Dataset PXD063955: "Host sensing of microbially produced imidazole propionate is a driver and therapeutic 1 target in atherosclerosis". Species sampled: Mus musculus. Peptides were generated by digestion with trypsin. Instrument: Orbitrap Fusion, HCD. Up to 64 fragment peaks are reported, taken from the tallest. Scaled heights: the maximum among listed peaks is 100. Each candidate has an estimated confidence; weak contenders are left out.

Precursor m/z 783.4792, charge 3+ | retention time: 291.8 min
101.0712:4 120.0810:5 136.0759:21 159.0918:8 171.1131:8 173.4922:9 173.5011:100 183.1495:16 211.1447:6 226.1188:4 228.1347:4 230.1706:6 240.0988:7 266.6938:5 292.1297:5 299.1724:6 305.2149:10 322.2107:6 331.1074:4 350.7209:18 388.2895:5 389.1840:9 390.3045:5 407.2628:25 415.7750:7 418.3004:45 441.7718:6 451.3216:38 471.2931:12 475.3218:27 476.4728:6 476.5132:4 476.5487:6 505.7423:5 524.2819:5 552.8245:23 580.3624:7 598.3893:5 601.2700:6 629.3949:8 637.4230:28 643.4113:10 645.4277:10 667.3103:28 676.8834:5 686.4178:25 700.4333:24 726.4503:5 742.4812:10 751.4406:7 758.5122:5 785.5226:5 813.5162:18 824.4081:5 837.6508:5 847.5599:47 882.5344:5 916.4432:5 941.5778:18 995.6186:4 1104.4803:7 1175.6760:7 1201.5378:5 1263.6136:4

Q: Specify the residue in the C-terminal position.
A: Lysine (K).

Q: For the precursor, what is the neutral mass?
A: (m/z − 1.00728) × 3 = 2347.416 Da.

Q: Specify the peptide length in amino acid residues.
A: The peptide is 16 residues long.

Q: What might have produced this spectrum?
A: [TMTpro]-LPQGLQYALNVPISVK[TMTpro] 0.99

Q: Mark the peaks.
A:
imm. Q	101.0712
imm. Y	136.0759
internal-QGL	299.1724
whole tag	305.2149
a1	390.3045
y5-NH3 2+	415.7750
b1	418.3004
y1	451.3216
internal-PQGLQ	524.2819
y3	637.4230
b3	643.4113
b4	700.4333
a5	785.5226
b5	813.5162
y5	847.5599
b6	941.5778
b8	1175.6760

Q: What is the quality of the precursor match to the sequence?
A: Calc. m/z 783.4781, error +1.4 ppm.